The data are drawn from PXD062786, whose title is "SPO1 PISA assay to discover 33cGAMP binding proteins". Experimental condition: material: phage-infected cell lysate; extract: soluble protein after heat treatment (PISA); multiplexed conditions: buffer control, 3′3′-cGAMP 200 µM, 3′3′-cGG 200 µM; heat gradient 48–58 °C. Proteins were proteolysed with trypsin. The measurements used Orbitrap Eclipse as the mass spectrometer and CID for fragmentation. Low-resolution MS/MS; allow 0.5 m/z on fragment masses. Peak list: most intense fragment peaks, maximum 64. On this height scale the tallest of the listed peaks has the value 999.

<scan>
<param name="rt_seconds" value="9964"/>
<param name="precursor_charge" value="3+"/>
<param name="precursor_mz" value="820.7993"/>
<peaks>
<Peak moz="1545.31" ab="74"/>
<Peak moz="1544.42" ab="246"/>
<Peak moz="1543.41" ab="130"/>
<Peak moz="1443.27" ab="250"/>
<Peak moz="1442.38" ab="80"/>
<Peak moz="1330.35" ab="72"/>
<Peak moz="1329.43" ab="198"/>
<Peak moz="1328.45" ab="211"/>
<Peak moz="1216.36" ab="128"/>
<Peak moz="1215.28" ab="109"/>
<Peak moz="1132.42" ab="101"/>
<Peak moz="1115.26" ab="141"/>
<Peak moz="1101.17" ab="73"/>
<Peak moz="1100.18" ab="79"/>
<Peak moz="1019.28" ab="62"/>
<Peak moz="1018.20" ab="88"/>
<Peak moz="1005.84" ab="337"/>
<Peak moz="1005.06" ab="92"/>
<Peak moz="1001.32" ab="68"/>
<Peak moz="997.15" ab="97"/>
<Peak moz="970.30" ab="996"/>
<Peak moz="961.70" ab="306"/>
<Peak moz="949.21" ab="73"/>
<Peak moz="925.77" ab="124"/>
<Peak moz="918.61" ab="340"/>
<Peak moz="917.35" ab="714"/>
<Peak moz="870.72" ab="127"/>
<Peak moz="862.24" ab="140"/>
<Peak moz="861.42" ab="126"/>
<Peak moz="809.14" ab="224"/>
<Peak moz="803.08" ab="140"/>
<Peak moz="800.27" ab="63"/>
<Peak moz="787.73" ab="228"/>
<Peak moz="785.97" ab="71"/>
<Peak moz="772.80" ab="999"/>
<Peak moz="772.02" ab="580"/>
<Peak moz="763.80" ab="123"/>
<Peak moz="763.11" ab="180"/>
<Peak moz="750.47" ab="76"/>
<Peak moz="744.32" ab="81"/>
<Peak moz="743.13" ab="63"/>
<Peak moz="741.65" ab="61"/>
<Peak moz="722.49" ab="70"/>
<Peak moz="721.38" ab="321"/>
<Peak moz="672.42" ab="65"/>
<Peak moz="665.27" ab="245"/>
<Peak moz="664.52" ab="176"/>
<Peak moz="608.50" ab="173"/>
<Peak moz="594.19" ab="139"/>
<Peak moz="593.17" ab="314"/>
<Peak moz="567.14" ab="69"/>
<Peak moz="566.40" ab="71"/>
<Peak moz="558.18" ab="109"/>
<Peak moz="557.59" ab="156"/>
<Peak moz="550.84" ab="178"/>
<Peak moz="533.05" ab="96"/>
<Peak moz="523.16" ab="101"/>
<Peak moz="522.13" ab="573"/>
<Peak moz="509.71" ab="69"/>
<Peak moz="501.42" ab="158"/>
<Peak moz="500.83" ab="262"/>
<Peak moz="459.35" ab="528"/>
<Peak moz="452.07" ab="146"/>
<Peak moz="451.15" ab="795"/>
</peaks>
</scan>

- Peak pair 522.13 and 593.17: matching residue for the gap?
  A residue mass of 71.04, that of alanine (A), matches the observed gap of 71.04.

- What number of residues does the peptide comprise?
  17 amino acid residues.

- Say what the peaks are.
  451.15 [y1], 522.13 [y2], 593.17 [y3], 721.38 [y4], 917.35 [y6], 459.35 [y6^2], 509.71 [y7^2], 1132.42 [y8], 567.14 [y8^2], 533.05 [b2], 743.13 [b4], 1001.32 [b6], 550.84 [b7^2], 608.50 [b8^2], 1328.45 [b9], 665.27 [b9^2], 772.80 [b11^2], 870.72 [b13^2], 970.30 [b15^2], 1005.84 [b16^2], 557.59 [y8-18^2], 785.97 [y12-18^2], 861.42 [b13-18^2], 452.07 [y1 iso1], 523.16 [y2 iso1], 594.19 [y3 iso1], 722.49 [y4 iso1], 1329.43 [b9 iso1]

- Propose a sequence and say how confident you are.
  [TMTpro]-DLPLEEVDINTPVQAAK[TMTpro]
Chance of being right: 99%

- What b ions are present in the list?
  b2, b4, b6, b7, b8, b9, b11, b13, b15 and b16.

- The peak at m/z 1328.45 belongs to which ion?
  m/z 1328.45 corresponds to b9, i.e. the first 9 residues (DLPLEEVDI), charge 1+.

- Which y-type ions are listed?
  y1, y2, y3, y4, y6, y7 and y8.

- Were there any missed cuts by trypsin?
  Missed sites: 0.